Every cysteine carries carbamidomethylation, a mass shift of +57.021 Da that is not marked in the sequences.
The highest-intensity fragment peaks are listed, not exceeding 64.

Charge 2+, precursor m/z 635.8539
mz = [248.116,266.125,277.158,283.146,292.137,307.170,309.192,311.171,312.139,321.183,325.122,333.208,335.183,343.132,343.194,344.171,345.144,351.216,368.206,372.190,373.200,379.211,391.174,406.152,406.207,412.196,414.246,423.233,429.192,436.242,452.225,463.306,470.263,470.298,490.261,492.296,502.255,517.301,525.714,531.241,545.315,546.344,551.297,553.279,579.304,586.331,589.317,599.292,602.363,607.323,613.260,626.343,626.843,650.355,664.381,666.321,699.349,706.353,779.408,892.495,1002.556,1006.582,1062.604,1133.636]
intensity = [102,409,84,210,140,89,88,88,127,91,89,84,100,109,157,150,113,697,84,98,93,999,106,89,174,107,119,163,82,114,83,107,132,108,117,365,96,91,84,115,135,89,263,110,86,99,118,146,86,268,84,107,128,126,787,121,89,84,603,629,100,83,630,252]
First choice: HAGIIDIQFTR
P(correct): 0.99
Chemical formula: C57H91N17O16
Theoretical neutral mass: 1269.6830 Da
Precursor error: +8.1 ppm
Intensity explained: 58%
Backbone bonds with an ion: 8 of 10
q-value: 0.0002
Neutral mass: 1269.693 Da
Order taken from the database: F9-R11
Peaks accounted for: 423.233 y3 | 551.297 y4 | 664.381 y5 | 779.408 y6 | 892.495 y7 | 1062.604 y9 | 1133.636 y10 | 266.125 b3 | 379.211 b4 | 492.296 b5 | 607.323 b6 | 406.207 y3-NH3 | 248.116 b3-H2O | 589.317 b6-H2O | 351.216 a4 | 626.843 prec-H2O++ | 470.263 internal-IDIQ

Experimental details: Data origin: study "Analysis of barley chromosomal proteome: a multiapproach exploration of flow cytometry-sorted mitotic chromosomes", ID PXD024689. Sample origin: Hordeum vulgare. Proteolysis: trypsin. Analysis was carried out on maXis.